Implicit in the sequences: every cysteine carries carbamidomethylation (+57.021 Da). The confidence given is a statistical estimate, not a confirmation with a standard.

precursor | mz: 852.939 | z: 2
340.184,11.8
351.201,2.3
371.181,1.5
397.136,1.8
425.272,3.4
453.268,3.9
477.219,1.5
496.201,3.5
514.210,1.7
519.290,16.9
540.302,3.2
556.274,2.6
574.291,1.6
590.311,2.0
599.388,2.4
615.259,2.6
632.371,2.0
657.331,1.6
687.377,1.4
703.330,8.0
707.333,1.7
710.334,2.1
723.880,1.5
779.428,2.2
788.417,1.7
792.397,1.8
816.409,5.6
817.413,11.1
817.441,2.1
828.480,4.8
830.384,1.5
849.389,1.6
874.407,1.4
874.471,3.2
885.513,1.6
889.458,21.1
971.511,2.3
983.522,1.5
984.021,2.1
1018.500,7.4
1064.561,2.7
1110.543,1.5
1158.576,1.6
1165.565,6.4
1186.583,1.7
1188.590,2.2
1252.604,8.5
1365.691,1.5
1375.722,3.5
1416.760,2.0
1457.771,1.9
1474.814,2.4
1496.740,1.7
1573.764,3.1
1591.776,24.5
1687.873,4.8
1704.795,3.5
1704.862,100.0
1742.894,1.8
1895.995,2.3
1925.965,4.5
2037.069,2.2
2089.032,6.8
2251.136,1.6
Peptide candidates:
#1 IPEISFEPCLPAFGK: 99%
PTMs: only the fixed ones
Bonds covered: 10 of 14
Observed mass: 1703.863 Da
Fragment assignments:
1704.862  precursor
1591.776  y(14)
889.458  y(8)
519.290  y(5)
340.184  b(3)
1252.604  y(11)
703.330  internal PEISFE
1018.500  y(9)
1165.565  y(10)
816.409  b(7)
453.268  b(4)
425.272  a(4)
540.302  b(5)
1573.764  y(14)-H2O
351.201  y(3)
632.371  y(6)
792.397  y(7)
788.417  a(7)
1186.583  b(10)
574.291  y(10)-H2O++
1158.576  a(10)
1365.691  y(12)
687.377  b(6)

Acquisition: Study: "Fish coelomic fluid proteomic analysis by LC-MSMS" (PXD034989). The protease used was trypsin. Acquisition instrument: timsTOF Pro.